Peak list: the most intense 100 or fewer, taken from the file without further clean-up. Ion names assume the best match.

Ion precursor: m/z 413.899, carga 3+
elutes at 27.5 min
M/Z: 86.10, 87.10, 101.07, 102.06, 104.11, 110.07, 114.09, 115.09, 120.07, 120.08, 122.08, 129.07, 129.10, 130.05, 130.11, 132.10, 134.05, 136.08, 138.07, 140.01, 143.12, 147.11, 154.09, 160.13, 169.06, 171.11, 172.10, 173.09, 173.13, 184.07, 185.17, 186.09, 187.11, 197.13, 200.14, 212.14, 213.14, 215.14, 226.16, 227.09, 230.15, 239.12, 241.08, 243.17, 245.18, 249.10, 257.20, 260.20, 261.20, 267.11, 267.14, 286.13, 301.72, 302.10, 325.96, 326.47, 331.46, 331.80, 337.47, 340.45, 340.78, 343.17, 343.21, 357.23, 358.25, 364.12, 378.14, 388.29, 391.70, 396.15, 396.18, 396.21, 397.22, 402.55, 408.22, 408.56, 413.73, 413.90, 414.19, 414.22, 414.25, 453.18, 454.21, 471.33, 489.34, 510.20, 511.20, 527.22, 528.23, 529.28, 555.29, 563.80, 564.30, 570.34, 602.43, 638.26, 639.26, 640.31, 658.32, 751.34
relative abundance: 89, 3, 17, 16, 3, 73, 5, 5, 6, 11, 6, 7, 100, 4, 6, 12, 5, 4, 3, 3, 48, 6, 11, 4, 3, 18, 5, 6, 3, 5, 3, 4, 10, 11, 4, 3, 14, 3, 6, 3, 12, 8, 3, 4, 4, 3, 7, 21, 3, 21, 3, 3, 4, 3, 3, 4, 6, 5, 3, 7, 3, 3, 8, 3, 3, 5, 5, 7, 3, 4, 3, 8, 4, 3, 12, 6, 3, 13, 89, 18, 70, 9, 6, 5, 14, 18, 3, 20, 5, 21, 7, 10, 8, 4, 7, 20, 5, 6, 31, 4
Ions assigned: 86.10 L/I immonium; 110.07 H immonium; 260.20 y2; 267.11 b2; 638.26 b6; 510.20 b5; 101.07 Q immonium; 102.06 E immonium; 489.34 y4; 413.90 prec^3; 132.10 y1; 408.22 prec-17^3; 453.18 b4; 239.12 a2; 388.29 y3; 602.43 y5; 408.56 prec-17^3 iso1; 639.26 b6 iso1; 378.14 b3-18; 471.33 y4-18; 114.09 y1-18; 396.15 b3; 243.17 y2-17; 751.34 b7; 301.72 y5^2; 245.18 y4^2; 227.09 b4^2; 357.23 y6-17^2; 511.20 b5 iso1; 261.20 y2 iso1; 249.10 b2-18; 358.25 int TKK; 87.10 L/I immonium iso1
Ranked matches: {"HEEGGQLTKKL": 0.99}
Modifications: none
Intensity explained: 37%
Bonds covered: 9 of 10
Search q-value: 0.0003
Source protein: Mitochondrial disaggregase (CLPB, Q9H078)
Location: 433-443
Species: Homo sapiens
Precursor neutral mass: 1238.675 Da
Order taken from the database: H1-E2

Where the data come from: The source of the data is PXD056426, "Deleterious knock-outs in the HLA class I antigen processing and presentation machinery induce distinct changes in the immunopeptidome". Organism: Homo sapiens. The study examines how knocking out single genes of the HLA class I antigen processing and presentation machinery (B2M, TAP1, TAP2, TAPBP, IRF2, PDIA3, ERAP1, GANAB, SPPL3, CANX, CALR) in isogenic HAP1 cells changes the presented immunopeptidome compared with wild type cells. Three biological replicates per clone were immunoprecipitated for HLA-I peptides and measured by DDA and DIA, alongside shotgun proteomics. The spectra come from peptides that were not subjected to protease digestion. Precursors were fragmented using HCD; instrument: Q Exactive HF.